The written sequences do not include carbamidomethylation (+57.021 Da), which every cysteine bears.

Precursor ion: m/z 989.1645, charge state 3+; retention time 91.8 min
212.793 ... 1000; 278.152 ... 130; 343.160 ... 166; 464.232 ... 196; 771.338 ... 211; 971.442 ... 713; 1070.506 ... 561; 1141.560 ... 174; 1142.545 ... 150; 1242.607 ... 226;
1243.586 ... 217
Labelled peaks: 971.442 y7 | 1070.506 y8 | 1242.607 y10 | 771.338 y5 | 464.232 y3 | 1141.560 y9 | 343.160 b4-H2O | 278.152 y2
Proposed peptides:
- TASTTDYALTTIKQDLTAVTVCFWMK: probable, 90%
Elemental formula: C132H209N31O42S2 | Theoretical neutral mass: 2964.4613 Da | Backbone bonds with an ion: 7 of 25 | Residues the ladder does not order: T1-L16, T20-V21, C22-F23, M25-K26

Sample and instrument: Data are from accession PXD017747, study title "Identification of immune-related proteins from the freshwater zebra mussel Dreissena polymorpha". This one is from Dreissena polymorpha. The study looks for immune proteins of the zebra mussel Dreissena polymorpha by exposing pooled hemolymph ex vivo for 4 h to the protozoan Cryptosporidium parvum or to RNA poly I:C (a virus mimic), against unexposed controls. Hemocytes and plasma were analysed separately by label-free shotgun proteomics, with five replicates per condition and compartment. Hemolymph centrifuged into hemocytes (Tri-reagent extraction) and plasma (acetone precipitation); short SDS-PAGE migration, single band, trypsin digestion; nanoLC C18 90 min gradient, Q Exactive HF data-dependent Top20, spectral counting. The peptides come from proteins digested with trypsin. Data acquired on Q Exactive HF.